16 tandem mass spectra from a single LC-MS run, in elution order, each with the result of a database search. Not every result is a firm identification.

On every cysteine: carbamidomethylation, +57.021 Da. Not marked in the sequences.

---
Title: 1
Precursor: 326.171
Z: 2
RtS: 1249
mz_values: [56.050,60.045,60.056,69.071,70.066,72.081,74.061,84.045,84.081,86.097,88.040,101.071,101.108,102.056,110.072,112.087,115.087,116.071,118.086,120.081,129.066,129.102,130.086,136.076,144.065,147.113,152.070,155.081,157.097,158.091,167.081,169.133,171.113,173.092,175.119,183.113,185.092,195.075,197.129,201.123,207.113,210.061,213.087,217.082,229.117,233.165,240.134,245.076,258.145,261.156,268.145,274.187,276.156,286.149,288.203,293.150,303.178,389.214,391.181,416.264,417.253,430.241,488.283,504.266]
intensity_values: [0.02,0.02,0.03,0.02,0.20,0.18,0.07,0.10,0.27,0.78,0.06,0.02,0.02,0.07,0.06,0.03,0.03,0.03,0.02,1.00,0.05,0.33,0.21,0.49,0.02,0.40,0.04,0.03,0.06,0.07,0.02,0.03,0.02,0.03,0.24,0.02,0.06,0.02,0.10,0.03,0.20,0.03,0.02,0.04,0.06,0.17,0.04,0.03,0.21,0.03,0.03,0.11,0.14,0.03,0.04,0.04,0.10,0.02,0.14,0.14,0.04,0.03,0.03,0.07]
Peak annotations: no ion series assigned
First choice: unassigned

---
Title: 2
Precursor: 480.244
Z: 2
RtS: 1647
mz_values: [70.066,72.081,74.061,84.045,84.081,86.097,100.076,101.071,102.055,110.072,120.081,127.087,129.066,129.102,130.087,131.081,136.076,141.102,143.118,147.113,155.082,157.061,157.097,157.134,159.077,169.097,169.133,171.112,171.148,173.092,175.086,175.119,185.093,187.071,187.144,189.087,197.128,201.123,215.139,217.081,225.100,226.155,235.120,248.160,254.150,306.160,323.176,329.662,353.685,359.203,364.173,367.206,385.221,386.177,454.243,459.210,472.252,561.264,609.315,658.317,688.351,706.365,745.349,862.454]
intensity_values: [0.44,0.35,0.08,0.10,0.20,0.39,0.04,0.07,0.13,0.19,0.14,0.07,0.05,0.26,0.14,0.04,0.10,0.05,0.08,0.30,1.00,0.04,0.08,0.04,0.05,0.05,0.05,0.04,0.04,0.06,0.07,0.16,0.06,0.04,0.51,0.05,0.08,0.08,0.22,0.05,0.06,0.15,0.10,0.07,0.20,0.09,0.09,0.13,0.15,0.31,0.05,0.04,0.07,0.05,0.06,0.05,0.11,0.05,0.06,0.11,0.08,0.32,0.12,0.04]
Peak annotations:
m/z 175.119: y1 +R
m/z 359.203: y3 +PS
m/z 561.264: y5 +SD
m/z 658.317: y6 +P
m/z 329.662: y6(2+)
m/z 745.349: y7 +S
m/z 215.139: b2 +TL
m/z 364.173: y7-H2O(2+)
m/z 197.128: b2-H2O
m/z 74.061: a1
m/z 187.144: a2
m/z 70.066: imm(P)
m/z 86.097: imm(L/I)
First choice: TLSPSDPSR, 80%; other, 20%

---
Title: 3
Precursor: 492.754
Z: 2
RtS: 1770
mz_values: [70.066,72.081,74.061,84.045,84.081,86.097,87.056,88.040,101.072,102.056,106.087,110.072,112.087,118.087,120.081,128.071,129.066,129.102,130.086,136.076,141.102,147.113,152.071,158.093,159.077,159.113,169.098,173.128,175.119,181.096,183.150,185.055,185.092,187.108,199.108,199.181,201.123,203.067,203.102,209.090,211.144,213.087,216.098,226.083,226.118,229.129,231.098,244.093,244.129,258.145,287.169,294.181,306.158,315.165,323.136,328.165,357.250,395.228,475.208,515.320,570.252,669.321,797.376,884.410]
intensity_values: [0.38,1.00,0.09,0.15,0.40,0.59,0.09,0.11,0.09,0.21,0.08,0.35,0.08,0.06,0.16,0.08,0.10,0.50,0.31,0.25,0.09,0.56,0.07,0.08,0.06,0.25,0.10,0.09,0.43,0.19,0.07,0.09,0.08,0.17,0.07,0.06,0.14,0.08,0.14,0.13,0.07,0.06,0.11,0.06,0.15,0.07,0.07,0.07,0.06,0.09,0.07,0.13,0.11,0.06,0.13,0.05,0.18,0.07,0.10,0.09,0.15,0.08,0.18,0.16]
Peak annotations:
m/z 147.113: y1 +K
m/z 357.250: y3 +PL
m/z 515.320: y5 +GT
m/z 129.102: y1-H2O
m/z 130.086: y1-NH3
m/z 209.090: b2-H2O
m/z 323.136: b3-H2O
m/z 102.056: a1
m/z 199.108: a2
m/z 70.066: imm(P)
m/z 74.061: imm(T)
m/z 84.045: imm(E-H2O)
m/z 84.081: imm(K-NH3)
m/z 86.097: imm(L/I)
m/z 87.056: imm(N)
First choice: EPNEGTPLK, 65%; other, 35%

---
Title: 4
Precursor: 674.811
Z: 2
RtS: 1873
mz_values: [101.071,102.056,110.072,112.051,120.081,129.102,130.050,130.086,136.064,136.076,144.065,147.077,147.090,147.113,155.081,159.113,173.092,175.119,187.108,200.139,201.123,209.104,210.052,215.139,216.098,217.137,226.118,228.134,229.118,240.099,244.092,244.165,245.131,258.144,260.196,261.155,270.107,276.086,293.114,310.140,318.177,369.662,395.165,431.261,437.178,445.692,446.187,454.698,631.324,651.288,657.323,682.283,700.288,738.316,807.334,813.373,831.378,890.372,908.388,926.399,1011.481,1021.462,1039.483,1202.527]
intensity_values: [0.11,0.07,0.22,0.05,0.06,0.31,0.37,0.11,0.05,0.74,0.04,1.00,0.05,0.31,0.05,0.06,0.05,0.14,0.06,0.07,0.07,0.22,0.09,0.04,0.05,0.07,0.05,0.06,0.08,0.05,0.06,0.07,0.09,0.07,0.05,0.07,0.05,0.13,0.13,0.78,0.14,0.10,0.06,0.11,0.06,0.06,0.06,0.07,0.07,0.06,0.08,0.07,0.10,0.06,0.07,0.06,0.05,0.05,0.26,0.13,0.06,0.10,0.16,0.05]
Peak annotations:
m/z 147.077: y1 +Q
m/z 310.140: y2 +Y
m/z 209.104: b2 +HA
m/z 651.288: b7
m/z 738.316: b8 +S
m/z 369.662: b8(2+)
m/z 926.399: b10 +ST
m/z 1039.483: b11 +I
m/z 130.050: y1-NH3
m/z 293.114: y2-NH3
m/z 807.334: b9-H2O
m/z 908.388: b10-H2O
m/z 454.698: b10-H2O(2+)
m/z 1021.462: b11-H2O
m/z 1011.481: a11
m/z 155.081: int(PG)
m/z 215.139: int(TI)
m/z 226.118: int(APG)
m/z 101.071: imm(Q)
m/z 110.072: imm(H)
m/z 136.076: imm(Y)
First choice: HAPGSSNSSTIYQ, 90%
Modified residues: none | Bond coverage: 6 of 12 | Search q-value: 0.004

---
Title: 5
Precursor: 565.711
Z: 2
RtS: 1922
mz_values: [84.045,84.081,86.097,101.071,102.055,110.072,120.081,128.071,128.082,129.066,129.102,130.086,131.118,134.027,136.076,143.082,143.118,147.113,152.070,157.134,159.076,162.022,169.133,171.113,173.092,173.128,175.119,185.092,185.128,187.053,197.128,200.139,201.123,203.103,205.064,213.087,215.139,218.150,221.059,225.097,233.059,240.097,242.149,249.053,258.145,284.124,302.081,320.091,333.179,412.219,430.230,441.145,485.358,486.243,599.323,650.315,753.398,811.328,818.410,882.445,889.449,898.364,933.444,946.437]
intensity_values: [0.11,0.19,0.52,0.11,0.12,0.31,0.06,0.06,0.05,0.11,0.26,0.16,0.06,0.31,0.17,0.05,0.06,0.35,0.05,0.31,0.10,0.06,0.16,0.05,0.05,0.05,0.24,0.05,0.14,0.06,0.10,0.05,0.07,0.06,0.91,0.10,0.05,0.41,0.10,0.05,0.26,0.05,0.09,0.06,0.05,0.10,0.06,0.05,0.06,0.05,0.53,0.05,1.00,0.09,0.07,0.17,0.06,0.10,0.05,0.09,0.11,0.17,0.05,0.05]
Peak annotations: no ion series assigned
First choice: no reliable match

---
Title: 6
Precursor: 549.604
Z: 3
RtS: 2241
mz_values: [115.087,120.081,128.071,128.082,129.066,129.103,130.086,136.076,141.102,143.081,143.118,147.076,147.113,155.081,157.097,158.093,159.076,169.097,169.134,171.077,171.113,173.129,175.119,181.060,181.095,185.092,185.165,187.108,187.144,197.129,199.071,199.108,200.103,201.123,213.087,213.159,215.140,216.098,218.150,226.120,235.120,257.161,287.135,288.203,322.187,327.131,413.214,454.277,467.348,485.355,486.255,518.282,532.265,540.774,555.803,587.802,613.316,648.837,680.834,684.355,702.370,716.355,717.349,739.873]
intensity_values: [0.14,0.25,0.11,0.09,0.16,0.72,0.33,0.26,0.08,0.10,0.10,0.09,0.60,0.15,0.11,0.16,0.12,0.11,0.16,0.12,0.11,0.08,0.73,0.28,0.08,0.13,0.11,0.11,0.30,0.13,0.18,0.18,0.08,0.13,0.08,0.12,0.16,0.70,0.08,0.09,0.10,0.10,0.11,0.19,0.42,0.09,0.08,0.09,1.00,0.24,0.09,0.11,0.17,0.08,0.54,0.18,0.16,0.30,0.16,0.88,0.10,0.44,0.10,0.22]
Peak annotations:
m/z 175.119: y1 +R
m/z 587.802: y10(2+)
m/z 680.834: y12(2+) +AD
m/z 716.355: y13(2+) +A
m/z 216.098: b2 +SQ
m/z 287.135: b3 +A
m/z 158.093: y1-NH3
m/z 454.277: y4-CH4SO
m/z 555.803: y10-CH4SO(2+)
m/z 648.837: y12-CH4SO(2+)
m/z 684.355: y13-CH4SO(2+)
m/z 199.071: b2-NH3
First choice: SQAADERGNLSPVM(ox)R, 70%; other, 30%

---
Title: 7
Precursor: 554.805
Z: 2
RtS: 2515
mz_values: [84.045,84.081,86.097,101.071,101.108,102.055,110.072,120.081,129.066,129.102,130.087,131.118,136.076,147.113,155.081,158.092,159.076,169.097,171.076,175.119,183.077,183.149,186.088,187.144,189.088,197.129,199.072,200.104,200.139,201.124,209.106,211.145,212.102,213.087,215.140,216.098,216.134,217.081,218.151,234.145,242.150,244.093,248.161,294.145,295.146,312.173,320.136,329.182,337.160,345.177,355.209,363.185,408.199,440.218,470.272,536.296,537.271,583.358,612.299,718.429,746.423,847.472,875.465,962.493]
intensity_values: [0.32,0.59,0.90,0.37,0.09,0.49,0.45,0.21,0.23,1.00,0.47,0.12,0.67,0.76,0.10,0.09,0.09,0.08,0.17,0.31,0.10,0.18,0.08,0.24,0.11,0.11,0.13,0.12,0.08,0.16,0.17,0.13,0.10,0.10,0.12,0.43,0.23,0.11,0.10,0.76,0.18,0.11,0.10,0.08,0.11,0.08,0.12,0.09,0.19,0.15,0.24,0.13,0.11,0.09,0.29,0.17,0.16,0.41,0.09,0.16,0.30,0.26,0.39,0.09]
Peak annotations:
m/z 147.113: y1 +K
m/z 234.145: y2 +S
m/z 363.185: y3 +E
m/z 470.272: b4
m/z 583.358: b5 +I
m/z 746.423: b6 +Y
m/z 875.465: b7 +E
m/z 962.493: b8 +S
m/z 129.102: y1-H2O
m/z 130.087: y1-NH3
m/z 216.134: y2-H2O
m/z 345.177: y3-H2O
m/z 718.429: a6
m/z 847.472: a7
m/z 84.045: imm(E-H2O)
m/z 84.081: imm(K-NH3)
m/z 86.097: imm(L/I)
m/z 101.108: imm(K)
m/z 102.055: imm(E)
m/z 136.076: imm(Y)
First choice: RALEIYESK, 85%; other, 15%
Modified residues: none | Bond coverage: 5 of 8 | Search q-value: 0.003

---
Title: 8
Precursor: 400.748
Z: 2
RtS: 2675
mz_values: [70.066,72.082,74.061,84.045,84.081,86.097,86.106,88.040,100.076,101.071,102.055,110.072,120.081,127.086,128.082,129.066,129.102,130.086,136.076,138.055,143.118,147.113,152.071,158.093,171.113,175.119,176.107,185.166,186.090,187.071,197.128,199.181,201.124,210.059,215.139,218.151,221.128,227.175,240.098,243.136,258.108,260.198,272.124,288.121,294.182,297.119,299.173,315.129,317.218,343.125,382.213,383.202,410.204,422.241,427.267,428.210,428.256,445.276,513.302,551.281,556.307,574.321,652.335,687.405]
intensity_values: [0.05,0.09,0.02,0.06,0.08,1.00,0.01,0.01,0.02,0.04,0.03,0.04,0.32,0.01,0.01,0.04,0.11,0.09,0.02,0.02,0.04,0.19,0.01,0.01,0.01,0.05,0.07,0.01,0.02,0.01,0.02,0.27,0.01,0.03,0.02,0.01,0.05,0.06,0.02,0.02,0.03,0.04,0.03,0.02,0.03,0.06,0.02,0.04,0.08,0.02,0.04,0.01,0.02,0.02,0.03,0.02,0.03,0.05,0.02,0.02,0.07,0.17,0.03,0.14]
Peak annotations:
m/z 147.113: y1 +K
m/z 260.198: y2 +I
m/z 317.218: y3 +G
m/z 445.276: y4 +Q
m/z 574.321: y5 +E
m/z 687.405: y6 +L
m/z 227.175: b2 +LL
m/z 129.102: y1-H2O
m/z 130.086: y1-NH3
m/z 427.267: y4-H2O
m/z 428.256: y4-NH3
m/z 556.307: y5-H2O
m/z 199.181: a2
m/z 143.118: int(GI-CO)
m/z 171.113: int(GI)
m/z 215.139: int(LE-CO)
m/z 240.098: int(EQ-H2O)
m/z 243.136: int(LE)
m/z 258.108: int(EQ)
m/z 297.119: int(EQG-H2O)
m/z 299.173: int(QGI)
m/z 315.129: int(EQG)
m/z 84.045: imm(E-H2O)
m/z 84.081: imm(K-NH3)
m/z 86.097: imm(L/I)
m/z 101.071: imm(Q)
m/z 102.055: imm(E)
First choice: LLEQGIK, 95%
Modified residues: none | Bond coverage: 6 of 6 | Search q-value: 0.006

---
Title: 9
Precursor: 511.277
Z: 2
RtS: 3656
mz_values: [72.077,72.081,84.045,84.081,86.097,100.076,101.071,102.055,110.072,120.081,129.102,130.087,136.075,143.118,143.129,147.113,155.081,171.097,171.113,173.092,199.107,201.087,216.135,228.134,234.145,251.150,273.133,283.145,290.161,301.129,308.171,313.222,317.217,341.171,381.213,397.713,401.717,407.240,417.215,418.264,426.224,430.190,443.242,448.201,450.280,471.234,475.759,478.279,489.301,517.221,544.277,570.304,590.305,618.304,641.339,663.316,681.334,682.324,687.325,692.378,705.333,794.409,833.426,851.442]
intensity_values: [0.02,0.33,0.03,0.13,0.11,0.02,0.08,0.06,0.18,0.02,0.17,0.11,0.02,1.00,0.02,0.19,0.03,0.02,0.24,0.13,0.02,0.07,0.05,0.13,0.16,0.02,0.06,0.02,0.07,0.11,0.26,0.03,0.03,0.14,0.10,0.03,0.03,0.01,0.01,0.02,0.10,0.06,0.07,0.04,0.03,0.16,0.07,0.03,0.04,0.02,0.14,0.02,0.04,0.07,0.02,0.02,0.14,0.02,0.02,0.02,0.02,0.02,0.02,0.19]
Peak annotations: no ion series assigned
First choice: no reliable match

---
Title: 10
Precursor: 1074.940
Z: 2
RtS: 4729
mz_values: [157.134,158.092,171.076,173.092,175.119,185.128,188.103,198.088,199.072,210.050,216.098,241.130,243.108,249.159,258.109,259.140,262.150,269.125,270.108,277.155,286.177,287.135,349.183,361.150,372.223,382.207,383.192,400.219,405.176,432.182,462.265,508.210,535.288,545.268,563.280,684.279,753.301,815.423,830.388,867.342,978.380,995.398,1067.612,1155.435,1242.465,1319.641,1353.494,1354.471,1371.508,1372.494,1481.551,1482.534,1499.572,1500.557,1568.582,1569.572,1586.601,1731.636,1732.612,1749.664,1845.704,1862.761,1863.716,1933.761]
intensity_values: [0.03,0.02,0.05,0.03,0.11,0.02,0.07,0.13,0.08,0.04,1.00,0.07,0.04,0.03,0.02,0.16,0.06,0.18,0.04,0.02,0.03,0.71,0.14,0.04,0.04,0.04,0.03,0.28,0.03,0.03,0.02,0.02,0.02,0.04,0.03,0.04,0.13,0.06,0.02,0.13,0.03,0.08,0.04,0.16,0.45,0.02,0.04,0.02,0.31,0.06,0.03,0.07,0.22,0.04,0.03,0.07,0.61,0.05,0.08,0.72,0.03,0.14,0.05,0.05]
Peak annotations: no ion series assigned
First choice: none found

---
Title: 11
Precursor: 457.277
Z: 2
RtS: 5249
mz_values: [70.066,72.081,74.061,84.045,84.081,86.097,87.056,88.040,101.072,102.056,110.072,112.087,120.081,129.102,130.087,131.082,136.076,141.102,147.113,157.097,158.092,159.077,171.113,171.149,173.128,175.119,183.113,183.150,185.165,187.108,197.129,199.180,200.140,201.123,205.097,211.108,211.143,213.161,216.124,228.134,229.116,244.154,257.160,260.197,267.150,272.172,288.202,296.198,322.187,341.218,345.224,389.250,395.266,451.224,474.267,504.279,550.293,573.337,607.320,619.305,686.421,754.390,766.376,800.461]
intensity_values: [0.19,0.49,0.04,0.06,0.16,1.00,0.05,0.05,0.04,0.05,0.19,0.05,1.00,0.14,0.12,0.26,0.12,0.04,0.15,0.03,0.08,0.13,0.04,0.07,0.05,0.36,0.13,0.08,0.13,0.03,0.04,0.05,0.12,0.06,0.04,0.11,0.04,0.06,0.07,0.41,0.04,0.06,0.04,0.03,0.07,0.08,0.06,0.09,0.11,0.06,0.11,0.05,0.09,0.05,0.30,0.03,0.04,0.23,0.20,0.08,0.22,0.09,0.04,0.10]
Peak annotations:
m/z 175.119: y1 +R
m/z 345.224: y3 +AV
m/z 474.267: y4 +E
m/z 573.337: y5 +V
m/z 686.421: y6 +L
m/z 800.461: y7 +N
m/z 228.134: b2 +LN
m/z 341.218: b3 +L
m/z 158.092: y1-NH3
m/z 257.160: y2-NH3
m/z 211.108: b2-NH3
m/z 200.140: a2
m/z 171.113: int(AV)
m/z 185.165: int(LV-CO)
m/z 201.123: int(VE-CO)
m/z 213.161: int(LV)
m/z 229.116: int(VE)
m/z 72.081: imm(V)
m/z 84.045: imm(E-H2O)
m/z 86.097: imm(L/I)
m/z 87.056: imm(N)
m/z 102.056: imm(E)
m/z 112.087: imm(R-NH3)
First choice: LNLVEAVR, 95%
Modified residues: none | Bond coverage: 6 of 7 | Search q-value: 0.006

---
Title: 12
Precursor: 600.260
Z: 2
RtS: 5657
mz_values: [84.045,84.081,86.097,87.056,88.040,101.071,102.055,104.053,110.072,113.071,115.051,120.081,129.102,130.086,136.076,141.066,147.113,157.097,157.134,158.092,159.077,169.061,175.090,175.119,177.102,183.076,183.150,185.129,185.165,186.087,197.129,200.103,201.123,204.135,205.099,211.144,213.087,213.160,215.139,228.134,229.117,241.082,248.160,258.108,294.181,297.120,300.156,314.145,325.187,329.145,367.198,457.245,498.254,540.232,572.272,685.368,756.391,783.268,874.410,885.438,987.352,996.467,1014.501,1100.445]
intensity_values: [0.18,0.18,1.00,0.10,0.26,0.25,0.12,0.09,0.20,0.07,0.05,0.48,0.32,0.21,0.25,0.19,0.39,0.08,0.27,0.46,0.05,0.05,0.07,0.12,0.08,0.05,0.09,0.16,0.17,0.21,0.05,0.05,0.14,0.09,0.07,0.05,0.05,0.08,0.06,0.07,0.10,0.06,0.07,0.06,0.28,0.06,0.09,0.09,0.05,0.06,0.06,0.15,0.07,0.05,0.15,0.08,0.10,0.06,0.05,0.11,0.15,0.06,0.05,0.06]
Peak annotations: no ion series assigned
First choice: not identified
Some peaks fit a peptide that may have been co-isolated: NAQEALDYFK/2 at m/z 599.79, with y1 147.113, b2 186.087, y2 294.181, b3 314.145, y3 457.245, y4 572.272, y6 756.391, y7 885.438

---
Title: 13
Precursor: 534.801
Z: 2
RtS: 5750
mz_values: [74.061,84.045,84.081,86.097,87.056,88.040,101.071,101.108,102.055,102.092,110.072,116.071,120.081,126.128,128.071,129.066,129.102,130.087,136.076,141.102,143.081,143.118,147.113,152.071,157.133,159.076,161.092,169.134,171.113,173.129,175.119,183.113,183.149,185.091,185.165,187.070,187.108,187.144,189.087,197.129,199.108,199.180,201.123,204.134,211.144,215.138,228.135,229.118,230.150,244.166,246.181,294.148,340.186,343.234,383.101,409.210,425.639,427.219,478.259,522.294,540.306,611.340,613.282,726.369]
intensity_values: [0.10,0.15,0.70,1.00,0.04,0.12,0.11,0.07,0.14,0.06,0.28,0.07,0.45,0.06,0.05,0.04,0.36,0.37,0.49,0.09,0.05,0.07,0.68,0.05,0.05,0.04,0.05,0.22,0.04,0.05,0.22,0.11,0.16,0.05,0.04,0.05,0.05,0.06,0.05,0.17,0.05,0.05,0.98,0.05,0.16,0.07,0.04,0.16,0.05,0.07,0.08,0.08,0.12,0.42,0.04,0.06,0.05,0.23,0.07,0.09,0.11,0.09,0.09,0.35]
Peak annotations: no ion series assigned
First choice: unassigned

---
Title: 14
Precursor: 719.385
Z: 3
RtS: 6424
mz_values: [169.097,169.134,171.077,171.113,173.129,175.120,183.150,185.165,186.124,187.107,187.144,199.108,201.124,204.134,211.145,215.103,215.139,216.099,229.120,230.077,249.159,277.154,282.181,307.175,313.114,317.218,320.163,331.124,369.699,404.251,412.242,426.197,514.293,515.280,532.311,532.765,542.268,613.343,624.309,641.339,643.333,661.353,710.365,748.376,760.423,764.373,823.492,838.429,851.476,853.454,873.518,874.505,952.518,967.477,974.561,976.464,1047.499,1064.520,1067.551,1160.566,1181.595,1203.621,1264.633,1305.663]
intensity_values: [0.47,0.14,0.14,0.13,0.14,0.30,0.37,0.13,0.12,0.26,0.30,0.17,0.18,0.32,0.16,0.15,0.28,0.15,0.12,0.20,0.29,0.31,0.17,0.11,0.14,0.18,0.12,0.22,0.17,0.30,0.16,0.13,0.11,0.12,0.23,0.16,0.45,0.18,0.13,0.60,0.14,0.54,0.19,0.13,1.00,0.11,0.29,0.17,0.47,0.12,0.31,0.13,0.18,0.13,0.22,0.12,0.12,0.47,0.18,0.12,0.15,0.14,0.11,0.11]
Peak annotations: no ion series assigned
First choice: no peptide assigned

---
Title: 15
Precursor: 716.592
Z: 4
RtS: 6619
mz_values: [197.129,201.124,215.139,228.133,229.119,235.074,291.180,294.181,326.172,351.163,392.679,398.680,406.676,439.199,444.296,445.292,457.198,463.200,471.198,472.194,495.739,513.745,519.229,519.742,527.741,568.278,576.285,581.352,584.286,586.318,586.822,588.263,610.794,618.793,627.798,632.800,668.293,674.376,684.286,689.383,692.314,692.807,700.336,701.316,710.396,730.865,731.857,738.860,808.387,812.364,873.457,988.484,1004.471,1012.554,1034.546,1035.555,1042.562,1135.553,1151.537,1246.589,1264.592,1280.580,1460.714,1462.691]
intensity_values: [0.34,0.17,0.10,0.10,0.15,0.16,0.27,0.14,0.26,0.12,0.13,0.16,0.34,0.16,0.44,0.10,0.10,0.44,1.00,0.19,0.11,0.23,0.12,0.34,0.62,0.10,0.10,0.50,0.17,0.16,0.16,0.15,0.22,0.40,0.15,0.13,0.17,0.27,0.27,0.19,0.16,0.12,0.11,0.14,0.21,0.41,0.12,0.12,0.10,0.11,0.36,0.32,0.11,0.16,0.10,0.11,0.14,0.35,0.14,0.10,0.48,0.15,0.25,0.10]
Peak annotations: no ion series assigned
First choice: not identified

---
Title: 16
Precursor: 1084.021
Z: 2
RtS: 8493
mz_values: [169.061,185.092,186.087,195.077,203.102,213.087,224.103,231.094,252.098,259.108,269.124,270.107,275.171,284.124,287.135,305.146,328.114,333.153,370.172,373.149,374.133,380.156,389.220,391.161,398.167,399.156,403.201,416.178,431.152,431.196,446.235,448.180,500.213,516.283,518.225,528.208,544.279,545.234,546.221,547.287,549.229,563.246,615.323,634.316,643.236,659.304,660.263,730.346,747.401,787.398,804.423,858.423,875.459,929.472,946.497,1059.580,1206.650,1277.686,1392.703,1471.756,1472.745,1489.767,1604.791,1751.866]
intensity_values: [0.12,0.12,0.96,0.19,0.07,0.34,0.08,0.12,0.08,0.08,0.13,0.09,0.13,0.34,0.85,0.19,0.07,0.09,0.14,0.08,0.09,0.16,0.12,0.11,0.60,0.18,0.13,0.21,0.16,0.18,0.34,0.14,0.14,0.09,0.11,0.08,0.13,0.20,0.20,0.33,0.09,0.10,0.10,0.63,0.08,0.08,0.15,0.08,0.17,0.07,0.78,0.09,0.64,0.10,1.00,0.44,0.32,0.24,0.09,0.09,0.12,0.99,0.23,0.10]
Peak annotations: no ion series assigned
First choice: not identified

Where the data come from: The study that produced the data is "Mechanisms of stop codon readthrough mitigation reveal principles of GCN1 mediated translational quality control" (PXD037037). Species listed for the study: Caenorhabditis elegans and Homo sapiens. Digestion protease: trypsin. Fragment spectra were generated by HCD and measured on Q Exactive HF.